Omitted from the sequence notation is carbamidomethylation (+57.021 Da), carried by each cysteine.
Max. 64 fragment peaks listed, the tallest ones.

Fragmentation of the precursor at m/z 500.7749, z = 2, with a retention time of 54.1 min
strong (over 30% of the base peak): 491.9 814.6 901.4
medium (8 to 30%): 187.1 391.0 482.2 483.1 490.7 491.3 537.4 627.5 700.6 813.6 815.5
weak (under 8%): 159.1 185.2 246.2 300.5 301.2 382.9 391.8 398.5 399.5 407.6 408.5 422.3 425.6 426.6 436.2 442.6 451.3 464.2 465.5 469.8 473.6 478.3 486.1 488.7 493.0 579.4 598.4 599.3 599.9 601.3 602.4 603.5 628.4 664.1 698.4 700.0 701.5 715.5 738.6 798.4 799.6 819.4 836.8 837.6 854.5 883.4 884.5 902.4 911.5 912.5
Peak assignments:
y7 814.6
precursor-H2O 2+ 491.9
y8 901.4
y6 700.6
y5 537.4
b2 187.1
y7 M+1 815.5
y4 422.3
y6 M+1 701.5
a2 159.1
y8-H2O 883.4
b4 464.2
b5 579.4
y8 M+1 902.4
b3 301.2
Best candidate: VSNYDGLVK(+6) (0.99)
Modified residues: a heavy SILAC label on K9
Chemical formula: C38[13C]6H71N11O15
Calculated monoisotopic mass: 999.5332 Da
Intensity explained: 58%
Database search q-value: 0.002
From protein: Methionine--tRNA ligase, cytoplasmic (MES1, P00958)
Residues: 609-617
Organism: Saccharomyces cerevisiae
Neutral mass: 999.535 Da

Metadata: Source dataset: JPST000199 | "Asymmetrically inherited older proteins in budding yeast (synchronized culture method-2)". Source species: Saccharomyces cerevisiae. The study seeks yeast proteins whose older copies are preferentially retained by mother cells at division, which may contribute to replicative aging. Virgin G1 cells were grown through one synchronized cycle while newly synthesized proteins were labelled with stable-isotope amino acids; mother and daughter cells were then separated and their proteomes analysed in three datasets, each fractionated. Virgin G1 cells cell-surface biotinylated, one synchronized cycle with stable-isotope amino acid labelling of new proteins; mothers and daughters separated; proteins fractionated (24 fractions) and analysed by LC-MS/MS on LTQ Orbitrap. Sample details: run type: fraction series; material: mother cells; time: one synchronized cell cycle from virgin G1 cells; fraction: 11. Proteins were cut into peptides with trypsin. Measurements were performed with LTQ Orbitrap as the instrument. The fragment scans are low resolution (about ±0.5 m/z).